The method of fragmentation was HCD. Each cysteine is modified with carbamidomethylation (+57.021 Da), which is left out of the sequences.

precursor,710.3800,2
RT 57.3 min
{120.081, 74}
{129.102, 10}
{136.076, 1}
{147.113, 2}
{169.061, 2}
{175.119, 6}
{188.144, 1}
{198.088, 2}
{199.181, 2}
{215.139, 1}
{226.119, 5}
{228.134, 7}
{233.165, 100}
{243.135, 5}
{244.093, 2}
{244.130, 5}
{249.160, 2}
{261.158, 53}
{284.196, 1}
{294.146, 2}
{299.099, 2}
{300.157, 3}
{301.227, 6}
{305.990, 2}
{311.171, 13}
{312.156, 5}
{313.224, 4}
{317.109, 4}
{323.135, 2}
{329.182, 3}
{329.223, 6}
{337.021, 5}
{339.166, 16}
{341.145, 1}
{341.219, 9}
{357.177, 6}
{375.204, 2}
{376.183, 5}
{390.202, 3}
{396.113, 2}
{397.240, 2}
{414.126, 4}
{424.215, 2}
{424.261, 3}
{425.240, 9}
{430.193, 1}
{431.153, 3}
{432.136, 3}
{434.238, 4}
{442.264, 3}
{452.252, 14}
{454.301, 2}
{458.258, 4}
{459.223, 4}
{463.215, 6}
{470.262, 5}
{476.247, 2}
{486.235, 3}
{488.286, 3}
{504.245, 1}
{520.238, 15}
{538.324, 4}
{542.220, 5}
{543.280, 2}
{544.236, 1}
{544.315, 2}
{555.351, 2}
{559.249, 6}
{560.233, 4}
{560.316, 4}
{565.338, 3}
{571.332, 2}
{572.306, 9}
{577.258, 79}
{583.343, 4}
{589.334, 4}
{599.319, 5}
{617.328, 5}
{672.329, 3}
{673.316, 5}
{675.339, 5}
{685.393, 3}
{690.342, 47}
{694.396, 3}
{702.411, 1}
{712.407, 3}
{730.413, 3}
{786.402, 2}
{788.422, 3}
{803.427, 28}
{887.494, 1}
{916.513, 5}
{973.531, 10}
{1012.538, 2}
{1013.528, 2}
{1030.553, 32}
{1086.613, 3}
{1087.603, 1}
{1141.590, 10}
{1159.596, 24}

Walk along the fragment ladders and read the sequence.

For precursor m/z 710.3800 and charge 2+: neutral mass 1418.745 Da.

Starting from water plus a proton (19.018), the y series reads from the C-terminus:
y1 147.113: +128.095 = K
y3 376.183: +229.070 = a gap that fits D + N (order open)
y4 463.215: +87.032 = S
y5 520.238: +57.023 = G
y6 577.258: +57.020 = G
y7 690.342: +113.084 = L/I
y8 803.427: +113.085 = L/I
y9 916.513: +113.086 = L/I
y10 973.531: +57.018 = G
y11 1030.553: +57.022 = G
From the last y ion up to MH+: 389.20 = a gap, left open

The b ladder begins at 1.007 (a proton) and is read from the N-terminus:
b2 261.158: +260.151 = a gap that fits F + L/I (order open)
b3 390.202: +129.044 = E
b? 504.245: +114.043 = possibly N, or G + G
b? 617.328: +113.083 = L/I
b? 730.413: +113.085 = L/I
b? 1159.596: +429.183 = a gap, left open
The whole peptide (MH+ - H2O) lies 242.15 above the last b ion, matching a gap that fits E + L/I, or K + N (order open)

From b 1159.596, y 376.183 and the neutral mass: 115.02 = D
From b 1159.596, y 147.113 and the neutral mass: 114.05 = N

The steps fix [260.151 Da]EGGLLLGGSDNK, where a mass stands for residues that they leave open. Mass does not tell L from I, so L stands for either.

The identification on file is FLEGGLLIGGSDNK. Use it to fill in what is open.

The gap of 260.151 is FL, calculated 260.152.
Its calculated mass is 1418.741 Da, and the precursor gives 1418.745.

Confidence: 0.99
Peak labels:
immonium F: 120.08
y1-H2O: 129.10
y1: 147.11
internal LE-CO: 215.14
internal GGL: 228.13
a2: 233.17
internal LE: 243.14
internal EGG: 244.09
y2-NH3: 244.13
b2: 261.16
internal GLL: 284.20
internal SDN-H2O: 299.10
internal LEG: 300.16
internal SDN: 317.11
internal GGLL: 341.22
internal LEGG: 357.18
y3: 376.18
b3: 390.20
y4: 463.22
a5: 476.25
b5-H2O: 486.24
b5: 504.25
y5: 520.24
y6-H2O: 559.25
y6-NH3: 560.23
y6: 577.26
a6: 589.33
b6-H2O: 599.32
b6: 617.33
y7-H2O: 672.33
y7-NH3: 673.32
y7: 690.34
b7-H2O: 712.41
b7: 730.41
y8-NH3: 786.40
y8: 803.43
y9: 916.51
y10: 973.53
y11-H2O: 1012.54
y11-NH3: 1013.53
y11: 1030.55
b12-H2O: 1141.59
b12: 1159.60
Likely interfering peptide: GM[+15.9949]ELSVLDSLNAR, 2+, precursor 710.86. Ions: y1 175.12, y5 560.32, y6 675.34, y7 788.42, y8 887.49